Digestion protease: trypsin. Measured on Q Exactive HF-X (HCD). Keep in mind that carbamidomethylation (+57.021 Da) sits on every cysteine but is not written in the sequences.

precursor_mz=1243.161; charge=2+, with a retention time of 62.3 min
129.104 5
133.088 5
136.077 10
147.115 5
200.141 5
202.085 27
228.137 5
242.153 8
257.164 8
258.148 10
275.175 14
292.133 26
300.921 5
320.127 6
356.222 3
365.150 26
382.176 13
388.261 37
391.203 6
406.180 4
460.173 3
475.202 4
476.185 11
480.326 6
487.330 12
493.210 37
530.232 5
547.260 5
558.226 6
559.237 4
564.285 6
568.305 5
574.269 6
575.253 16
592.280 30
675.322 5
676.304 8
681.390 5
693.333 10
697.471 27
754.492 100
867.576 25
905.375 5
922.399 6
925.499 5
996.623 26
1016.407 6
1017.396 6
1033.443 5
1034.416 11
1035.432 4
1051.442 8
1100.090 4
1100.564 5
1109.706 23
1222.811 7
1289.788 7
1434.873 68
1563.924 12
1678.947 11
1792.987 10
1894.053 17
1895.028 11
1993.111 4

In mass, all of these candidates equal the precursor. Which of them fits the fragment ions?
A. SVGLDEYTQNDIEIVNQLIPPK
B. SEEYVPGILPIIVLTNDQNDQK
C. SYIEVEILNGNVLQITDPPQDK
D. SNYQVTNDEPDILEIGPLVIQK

Chosen: D (SNYQVTNDEPDILEIGPLVIQK). Matches (b and y ions) = 1 for A, 2 for B, 1 for C and 22 for D.

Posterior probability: 99%
Assignments:
- 754.492: y7
- 1434.873: y13
- 388.261: y3
- 493.210: b4
- 592.280: b5
- 697.471: y6
- 202.085: b2
- 365.150: b3
- 292.133: int YQ
- 996.623: y9
- 867.576: y8
- 1109.706: y10
- 1894.053: y17
- 575.253: b5-NH3
- 275.175: y2
- 1563.924: y14
- 487.330: y4
- 1034.416: b9-NH3
- 1678.947: y15
- 476.185: b4-NH3
- 258.148: y2-NH3
- 693.333: b6
- 1792.987: y16
- 136.077: immonium Y
- 1051.442: b9
- 676.304: b6-NH3
- 257.164: y2-H2O
- 242.153: int IQ
- 564.285: a5
- 391.203: int YQV
- 922.399: b8
- 574.269: b5-H2O
- 1033.443: b9-H2O
- 147.115: y1
- 681.390: int PDILEI
- 228.137: int QV
- 905.375: b8-NH3
- 675.322: b6-H2O
- 129.104: y1-H2O
- 200.141: int QV-CO
- 568.305: int PDILE
- 1993.111: y18
- 406.180: int NYQ
- 475.202: b4-H2O
- 460.173: int TNDE
- 356.222: int ILE